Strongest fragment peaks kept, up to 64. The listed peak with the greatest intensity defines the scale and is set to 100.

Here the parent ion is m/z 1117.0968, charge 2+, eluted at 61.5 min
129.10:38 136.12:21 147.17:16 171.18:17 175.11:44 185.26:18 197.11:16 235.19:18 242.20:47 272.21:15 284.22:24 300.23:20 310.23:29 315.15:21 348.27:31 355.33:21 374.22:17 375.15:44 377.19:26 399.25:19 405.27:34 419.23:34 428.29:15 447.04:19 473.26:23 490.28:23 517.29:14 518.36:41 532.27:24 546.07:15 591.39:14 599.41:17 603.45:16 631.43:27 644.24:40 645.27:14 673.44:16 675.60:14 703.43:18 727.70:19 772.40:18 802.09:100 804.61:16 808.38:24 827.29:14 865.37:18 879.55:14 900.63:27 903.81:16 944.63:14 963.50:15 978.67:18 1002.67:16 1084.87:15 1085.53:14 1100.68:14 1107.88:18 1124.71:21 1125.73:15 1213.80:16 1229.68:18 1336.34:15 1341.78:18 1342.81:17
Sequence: AVAYLLPYIEAEKKPGDAER (high)
Monoisotopic mass: 2232.1790 Da
Precursor error: +0.0 ppm
Share of listed intensity explained: 41%
Backbone bonds with an ion: 13 of 19
Source protein: Methionine synthase (metH, A0QZX6)
Protein's organism: Mycolicibacterium smegmatis
Interpreted peaks:
129.10 38 unknown
136.12 21 imm Y
147.17 16 unknown
171.18 17 b2
175.11 44 y1
185.26 18 unknown
197.11 16 unknown
235.19 18 unknown
242.20 47 b3
272.21 15 unknown
284.22 24 unknown
300.23 20 unknown
310.23 29 unknown
315.15 21 unknown
348.27 31 unknown
355.33 21 unknown
374.22 17 unknown
375.15 44 y3
377.19 26 a4
399.25 19 unknown
405.27 34 b4
419.23 34 unknown
428.29 15 unknown
447.04 19 unknown
473.26 23 y4-NH3
490.28 23 y4
517.29 14 unknown
518.36 41 b5
532.27 24 unknown
546.07 15 unknown
591.39 14 unknown
599.41 17 unknown
603.45 16 a6
631.43 27 b6
644.24 40 y6
645.27 14 y6 iso1
673.44 16 unknown
675.60 14 unknown
703.43 18 unknown
727.70 19 unknown
772.40 18 y7
802.09 100 y14(2+)
804.61 16 unknown
808.38 24 unknown
827.29 14 unknown
865.37 18 unknown
879.55 14 unknown
900.63 27 y8
903.81 16 unknown
944.63 14 unknown
963.50 15 unknown
978.67 18 unknown
1002.67 16 unknown
1084.87 15 unknown
1085.53 14 unknown
1100.68 14 y10
1107.88 18 unknown
1124.71 21 unknown
1125.73 15 unknown
1213.80 16 unknown
1229.68 18 y11
1336.34 15 unknown
1341.78 18 unknown
1342.81 17 unknown

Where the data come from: Sample species: Mycolicibacterium smegmatis. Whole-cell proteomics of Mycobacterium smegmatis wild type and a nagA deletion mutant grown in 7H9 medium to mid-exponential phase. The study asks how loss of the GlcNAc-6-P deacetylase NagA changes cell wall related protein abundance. Sample conditions: material: whole cells; medium: Middlebrook 7H9; time: mid-exponential phase (OD600 0.8); genotype: wild type. Proteins were digested with trypsin. Measured on Orbitrap Fusion. Fragment m/z values are accurate only to about 0.5.